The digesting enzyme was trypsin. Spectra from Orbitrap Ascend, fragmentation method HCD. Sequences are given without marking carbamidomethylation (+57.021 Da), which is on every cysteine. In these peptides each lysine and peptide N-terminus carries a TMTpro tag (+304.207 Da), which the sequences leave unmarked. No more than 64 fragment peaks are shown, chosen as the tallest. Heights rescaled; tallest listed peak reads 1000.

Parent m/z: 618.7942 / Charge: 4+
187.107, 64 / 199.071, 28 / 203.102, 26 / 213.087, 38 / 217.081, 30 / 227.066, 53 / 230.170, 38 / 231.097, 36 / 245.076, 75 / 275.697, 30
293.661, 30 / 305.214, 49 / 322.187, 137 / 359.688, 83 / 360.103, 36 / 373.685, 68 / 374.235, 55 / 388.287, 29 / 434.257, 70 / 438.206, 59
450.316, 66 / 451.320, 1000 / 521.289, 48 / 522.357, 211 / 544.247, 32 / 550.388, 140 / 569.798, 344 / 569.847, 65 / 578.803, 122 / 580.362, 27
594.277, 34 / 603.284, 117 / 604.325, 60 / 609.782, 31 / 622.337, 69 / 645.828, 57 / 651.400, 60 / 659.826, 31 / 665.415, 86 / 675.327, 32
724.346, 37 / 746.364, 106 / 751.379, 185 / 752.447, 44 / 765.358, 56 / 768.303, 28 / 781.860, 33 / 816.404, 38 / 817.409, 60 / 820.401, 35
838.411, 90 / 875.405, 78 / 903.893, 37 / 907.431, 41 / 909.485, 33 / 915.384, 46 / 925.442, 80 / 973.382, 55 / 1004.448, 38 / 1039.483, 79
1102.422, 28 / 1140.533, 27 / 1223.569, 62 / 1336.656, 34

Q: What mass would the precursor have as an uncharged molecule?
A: By the relation M = (m/z − 1.00728) × 4, M is 2471.148 Da.

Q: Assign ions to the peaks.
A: {"y1": 451.320, "y2": 550.388, "y2++": 275.697, "y3": 665.415, "y5": 909.485, "b1": 434.257, "b2": 521.289, "b3": 622.337, "b4": 751.379, "b5": 838.411, "b6": 925.442, "b7": 1039.483, "b8": 1140.533, "y10-H2O++": 765.358, "b3-H2O": 604.325, "b5-H2O": 820.401, "b6-H2O": 907.431, "b9-H3PO4": 1223.569, "b10-H3PO4": 1336.656, "int. ES-H2O": 199.071, "int. TE-CO": 203.102, "int. TE-H2O": 213.087, "int. ES": 217.081, "int. ED-H2O": 227.066, "int. TE": 231.097, "int. ED": 245.076, "int. DED": 360.103, "intact tag": 305.214}

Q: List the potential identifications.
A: ESTESSNTT[Phospho]IEDEDVK
Confidence: high
Also possible: ESTESSNT[Phospho]TIEDEDVK - very low
Same sequence; the site is what is uncertain.

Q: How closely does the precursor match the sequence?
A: Using the theoretical m/z of 618.7935, one obtains an error of +1.1 ppm.